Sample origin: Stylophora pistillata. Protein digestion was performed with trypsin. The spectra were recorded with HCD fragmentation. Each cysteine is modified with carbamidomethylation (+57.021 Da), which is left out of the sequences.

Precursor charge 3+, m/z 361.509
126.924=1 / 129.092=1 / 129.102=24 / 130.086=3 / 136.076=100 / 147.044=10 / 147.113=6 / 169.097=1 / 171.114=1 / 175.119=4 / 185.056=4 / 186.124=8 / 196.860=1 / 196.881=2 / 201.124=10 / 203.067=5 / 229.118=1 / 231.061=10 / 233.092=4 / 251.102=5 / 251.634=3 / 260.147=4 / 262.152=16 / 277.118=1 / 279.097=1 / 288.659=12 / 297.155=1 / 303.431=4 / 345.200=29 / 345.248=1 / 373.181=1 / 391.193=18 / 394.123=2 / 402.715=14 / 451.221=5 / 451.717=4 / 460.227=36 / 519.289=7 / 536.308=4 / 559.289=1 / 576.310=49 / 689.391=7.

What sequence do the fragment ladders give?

Precursor m/z = 361.509, charge = 3+, neutral mass = 1081.505 Da.

y ladder (C-terminus first), start = water + proton (19.018):
y1 175.119: +156.101 = R
y2 262.152: +87.033 = S
y3 391.193: +129.041 = E
y4 519.289: +128.096 = K
y5 576.310: +57.021 = G
y6 689.391: +113.081 = L/I
Subtracting the last y ion from MH+: 393.12 = a gap that this step does not resolve

b ladder from the N-terminus, baseline proton = 1.007:
b2 279.097: +278.090 = possibly D + Y, or F + M, or M + M(+15.99)
b3 394.123: +115.026 = D

The steps fix <gap 278.090>DLGKESR, where a mass stands for residues that they leave open. I and L are not distinguished.

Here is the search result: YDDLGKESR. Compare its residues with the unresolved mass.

The gap of 278.090 is YD, calculated 278.090.
Total: 1081.504 Da calculated, 1081.505 Da from the precursor.

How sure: 99%
Fragment matches: 136.08 = Y immonium, 171.11 = int LG, 175.12 = y1, 186.12 = int GK, 201.12 = int DL-CO, 203.07 = int DD-CO, 229.12 = int DL, 231.06 = int DD, 251.10 = a2, 251.63 = y4-NH3++, 260.15 = y4++, 262.15 = y2, 279.10 = b2, 288.66 = y5++, 345.20 = y6++, 373.18 = y3-H2O, 391.19 = y3, 394.12 = b3, 402.72 = y7++, 451.22 = y8-H2O++, 451.72 = y8-NH3++, 460.23 = y8++, 519.29 = y4, 559.29 = y5-NH3, 576.31 = y5, 689.39 = y6